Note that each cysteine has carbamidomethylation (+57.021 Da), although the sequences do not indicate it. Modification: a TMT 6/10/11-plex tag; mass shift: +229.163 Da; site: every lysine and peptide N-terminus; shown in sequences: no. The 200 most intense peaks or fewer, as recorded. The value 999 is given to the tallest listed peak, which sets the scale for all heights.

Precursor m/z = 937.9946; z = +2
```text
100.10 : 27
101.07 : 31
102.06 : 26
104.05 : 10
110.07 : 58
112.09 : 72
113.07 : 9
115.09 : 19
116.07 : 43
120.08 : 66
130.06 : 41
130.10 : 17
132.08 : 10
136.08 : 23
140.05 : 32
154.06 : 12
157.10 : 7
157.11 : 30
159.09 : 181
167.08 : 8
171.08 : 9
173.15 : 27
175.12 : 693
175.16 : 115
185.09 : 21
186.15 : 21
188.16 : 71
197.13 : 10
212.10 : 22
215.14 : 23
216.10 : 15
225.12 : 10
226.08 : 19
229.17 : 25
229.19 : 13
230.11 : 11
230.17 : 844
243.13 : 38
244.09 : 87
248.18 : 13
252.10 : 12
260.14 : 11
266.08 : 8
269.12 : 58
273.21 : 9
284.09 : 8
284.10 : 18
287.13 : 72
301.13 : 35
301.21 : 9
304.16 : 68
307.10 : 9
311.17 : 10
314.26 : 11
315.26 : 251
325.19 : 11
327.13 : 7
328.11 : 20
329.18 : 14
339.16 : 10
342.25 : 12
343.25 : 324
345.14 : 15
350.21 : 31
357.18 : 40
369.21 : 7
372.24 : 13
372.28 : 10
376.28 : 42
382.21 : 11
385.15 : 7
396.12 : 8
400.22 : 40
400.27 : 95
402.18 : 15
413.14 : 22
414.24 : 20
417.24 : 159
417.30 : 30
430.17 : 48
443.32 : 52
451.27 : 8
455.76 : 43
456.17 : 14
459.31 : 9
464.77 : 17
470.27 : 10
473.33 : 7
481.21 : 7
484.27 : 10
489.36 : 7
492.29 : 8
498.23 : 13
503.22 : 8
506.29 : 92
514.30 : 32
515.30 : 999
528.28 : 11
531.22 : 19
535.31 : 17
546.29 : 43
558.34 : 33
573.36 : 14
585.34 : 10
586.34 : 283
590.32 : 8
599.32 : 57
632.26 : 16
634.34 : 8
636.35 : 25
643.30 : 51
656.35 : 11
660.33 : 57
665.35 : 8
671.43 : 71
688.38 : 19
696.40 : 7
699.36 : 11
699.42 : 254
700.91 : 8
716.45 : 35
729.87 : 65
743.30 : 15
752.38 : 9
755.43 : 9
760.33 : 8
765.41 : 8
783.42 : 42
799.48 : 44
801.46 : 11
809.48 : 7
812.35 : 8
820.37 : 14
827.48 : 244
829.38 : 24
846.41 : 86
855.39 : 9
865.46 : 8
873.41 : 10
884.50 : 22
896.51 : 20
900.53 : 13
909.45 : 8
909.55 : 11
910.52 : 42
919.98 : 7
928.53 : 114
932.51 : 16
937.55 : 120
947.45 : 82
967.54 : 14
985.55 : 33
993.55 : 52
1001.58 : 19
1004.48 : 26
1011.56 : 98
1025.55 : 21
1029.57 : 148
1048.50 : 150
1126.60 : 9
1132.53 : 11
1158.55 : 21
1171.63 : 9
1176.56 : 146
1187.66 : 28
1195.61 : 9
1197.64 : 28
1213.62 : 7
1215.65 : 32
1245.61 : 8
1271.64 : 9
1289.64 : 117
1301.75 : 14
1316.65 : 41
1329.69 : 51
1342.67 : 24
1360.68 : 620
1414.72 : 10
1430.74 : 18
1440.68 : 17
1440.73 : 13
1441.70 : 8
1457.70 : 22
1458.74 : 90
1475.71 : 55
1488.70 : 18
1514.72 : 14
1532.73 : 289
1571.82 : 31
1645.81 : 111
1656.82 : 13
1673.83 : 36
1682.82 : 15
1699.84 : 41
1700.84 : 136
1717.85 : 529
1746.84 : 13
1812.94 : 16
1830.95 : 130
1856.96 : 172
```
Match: LGDALQTTWNEIER
How sure: very high, 99%
Also possible: n/a
Mods: only the fixed ones | Chemical formula: C79[13C]4H132N21[15N]O27 | Precursor mass error: +0.5 ppm | Cleavages seen: 13 of 13 | Protein's organism: Nematostella vectensis | Measured neutral mass: 1873.975 Da | Order not fixed by the main ion series: none
Annotation:
101.07 Q immonium
102.06 E immonium
112.09 R-NH3 immonium
157.11 y1-H2O
159.09 W immonium
175.12 y1
212.10 QT-H2O internal
215.14 EI-CO internal
216.10 NE-CO internal
225.12 EI-H2O internal
226.08 NE-H2O internal
230.11 QT internal
230.17 tag ion
243.13 EI internal
244.09 NE internal
287.13 y2-NH3
301.13 WN internal
304.16 y2
315.26 a1
339.16 NEI-H2O internal
343.25 b1
357.18 NEI internal
372.28 a2
400.22 y3-NH3
400.27 b2
402.18 TWN internal
417.24 y3
430.17 WNE internal
503.22 TTWN internal
515.30 b3
528.28 y4-H2O
531.22 TWNE internal
546.29 y4
558.34 a4
586.34 b4
643.30 y5-NH3
660.33 y5
671.43 a5
699.42 b5
799.48 a6
809.48 b6-H2O
827.48 b6
829.38 y6-NH3
846.41 y6
900.53 a7
910.52 b7-H2O
928.53 b7
947.45 y7
1001.58 a8
1011.56 b8-H2O
1029.57 b8
1048.50 y8
1158.55 y9-H2O
1176.56 y9
1187.66 a9
1197.64 b9-H2O
1215.65 b9
1271.64 y10-H2O
1289.64 y10
1329.69 b10
1342.67 y11-H2O
1360.68 y11
1430.74 a11
1440.73 b11-H2O
1441.70 b11-NH3
1457.70 y12-H2O
1458.74 b11
1475.71 y12
1514.72 y13-H2O
1532.73 y13
1571.82 b12

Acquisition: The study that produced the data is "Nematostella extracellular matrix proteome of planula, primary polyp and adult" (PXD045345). The specimen is from Nematostella vectensis. Recorded for this sample: material: decellularized mesoglea (extracellular matrix). Digestion: trypsin. Acquired on Q Exactive.